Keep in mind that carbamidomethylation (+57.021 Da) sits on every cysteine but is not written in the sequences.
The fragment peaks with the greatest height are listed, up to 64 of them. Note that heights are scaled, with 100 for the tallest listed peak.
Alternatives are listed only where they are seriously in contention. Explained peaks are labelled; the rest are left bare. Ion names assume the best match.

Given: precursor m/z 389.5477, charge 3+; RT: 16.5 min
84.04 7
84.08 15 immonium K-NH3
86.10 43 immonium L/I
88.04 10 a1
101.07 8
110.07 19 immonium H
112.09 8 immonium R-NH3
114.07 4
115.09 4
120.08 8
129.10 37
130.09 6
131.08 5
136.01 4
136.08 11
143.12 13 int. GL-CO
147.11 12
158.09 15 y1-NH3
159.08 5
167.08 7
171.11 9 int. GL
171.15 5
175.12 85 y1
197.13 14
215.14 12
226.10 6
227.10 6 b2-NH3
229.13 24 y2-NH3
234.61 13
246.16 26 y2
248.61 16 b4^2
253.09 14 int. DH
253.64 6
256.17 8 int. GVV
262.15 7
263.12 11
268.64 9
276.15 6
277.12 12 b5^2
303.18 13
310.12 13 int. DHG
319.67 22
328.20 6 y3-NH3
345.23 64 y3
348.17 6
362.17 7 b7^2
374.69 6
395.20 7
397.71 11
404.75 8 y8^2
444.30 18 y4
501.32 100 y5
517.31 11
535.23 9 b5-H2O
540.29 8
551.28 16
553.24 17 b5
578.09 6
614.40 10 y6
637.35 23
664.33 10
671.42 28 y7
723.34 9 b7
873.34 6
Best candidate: DKDHGLGVVAR
Match confidence: 98%
Close rivals: none found
PTMs: none; Molecular formula: C49H83N17O16; Precursor mass error: +0.8 ppm; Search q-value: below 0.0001; Protein match: WD domain, G-beta repeat-containing protein (TGME49_294250, A0A125YFJ0); Protein positions: 89-99; Neutral mass: 1165.621 Da; Order taken from the database: D1-D3

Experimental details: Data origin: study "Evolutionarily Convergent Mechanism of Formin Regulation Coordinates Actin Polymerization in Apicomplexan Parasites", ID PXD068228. Sample from Toxoplasma gondii ME49. Proteins were cut into peptides with trypsin. The instrument was Orbitrap Eclipse.